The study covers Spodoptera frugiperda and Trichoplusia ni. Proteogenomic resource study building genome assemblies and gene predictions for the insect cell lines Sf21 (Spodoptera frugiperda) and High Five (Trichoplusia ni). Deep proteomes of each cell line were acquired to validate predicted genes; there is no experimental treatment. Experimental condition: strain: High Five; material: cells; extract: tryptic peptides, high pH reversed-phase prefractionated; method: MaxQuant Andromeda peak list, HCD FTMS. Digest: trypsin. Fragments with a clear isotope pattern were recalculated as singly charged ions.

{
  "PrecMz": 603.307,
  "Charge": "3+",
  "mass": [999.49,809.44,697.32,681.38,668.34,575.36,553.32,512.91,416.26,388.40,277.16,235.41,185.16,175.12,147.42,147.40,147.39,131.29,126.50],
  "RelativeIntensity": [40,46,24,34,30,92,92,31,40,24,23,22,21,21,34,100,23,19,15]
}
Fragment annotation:
| m/z | ion |
|---|---|
| 175.12 | y1 +R |
| 416.26 | y3 +IQ |
| 553.32 | y4 +H |
| 681.38 | y5 +Q |
| 809.44 | y6 +Q |
| 277.16 | b5 2+ |
| 668.34 | b6 +D |
| 999.49 | b9 +TTE |
Match: RPALDDTTEQQHIQR
Match confidence: high
Mods: none
Molecular formula: C74H122N26O27
Calculated monoisotopic mass: 1806.8973 Da
Intensity explained: 44%
Bond coverage: 7 of 14
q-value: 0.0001
Source protein: Syntaxin-16 (LOC113494421, A0A7E5VJT2)
Location: 91-105
Taxon: Trichoplusia ni
Precursor neutral mass: 1806.899 Da